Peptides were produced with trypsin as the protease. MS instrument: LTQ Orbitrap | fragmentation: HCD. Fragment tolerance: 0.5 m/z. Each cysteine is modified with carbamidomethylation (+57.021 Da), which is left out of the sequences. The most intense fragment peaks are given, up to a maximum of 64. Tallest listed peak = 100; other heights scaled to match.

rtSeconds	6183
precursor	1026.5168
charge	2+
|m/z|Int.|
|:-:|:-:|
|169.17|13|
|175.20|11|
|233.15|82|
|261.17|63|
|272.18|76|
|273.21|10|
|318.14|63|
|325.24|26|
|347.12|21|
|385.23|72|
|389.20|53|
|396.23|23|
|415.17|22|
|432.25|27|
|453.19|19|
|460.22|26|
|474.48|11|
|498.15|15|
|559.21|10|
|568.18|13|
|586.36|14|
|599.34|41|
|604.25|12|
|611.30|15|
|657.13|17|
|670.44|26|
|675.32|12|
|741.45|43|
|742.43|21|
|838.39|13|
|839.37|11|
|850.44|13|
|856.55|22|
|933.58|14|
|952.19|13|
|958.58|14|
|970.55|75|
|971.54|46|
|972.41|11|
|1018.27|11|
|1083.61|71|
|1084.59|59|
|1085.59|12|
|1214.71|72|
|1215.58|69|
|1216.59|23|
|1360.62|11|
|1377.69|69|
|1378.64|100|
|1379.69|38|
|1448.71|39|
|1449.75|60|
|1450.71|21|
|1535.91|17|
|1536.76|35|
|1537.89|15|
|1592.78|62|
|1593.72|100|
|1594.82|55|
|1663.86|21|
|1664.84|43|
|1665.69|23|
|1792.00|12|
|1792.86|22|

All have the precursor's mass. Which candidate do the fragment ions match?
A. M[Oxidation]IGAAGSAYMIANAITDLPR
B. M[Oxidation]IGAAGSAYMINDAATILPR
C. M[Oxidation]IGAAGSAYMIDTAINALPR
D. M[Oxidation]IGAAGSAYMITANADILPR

Choice B, M[Oxidation]IGAAGSAYMINDAATILPR.

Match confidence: confident
Peak identities: 233.15 is a2, 272.18 is y2, 970.55 is y9, 385.23 is y3, 1214.71 is y11, 1083.61 is y10, 1377.69 is y12, 1215.58 is y11 iso1, 261.17 is b2, 318.14 is b3, 1592.78 is y15, 1084.59 is y10 iso1, 389.20 is b4, 971.54 is y9 iso1, 741.45 is y7, 599.34 is y5, 1448.71 is y13, 1536.76 is b16-H2O, 432.25 is a5, 670.44 is y6, 460.22 is b5, 856.55 is y8, 742.43 is y7 iso1, 1663.86 is y16, 1535.91 is y14, 1537.89 is b16-H2O iso1, 586.36 is b7-H2O, 838.39 is b9, 604.25 is b7, 1792.00 is y18, 675.32 is b8, 175.20 is y1, 1018.27 is precursor-NH3^2, 1360.62 is y12-NH3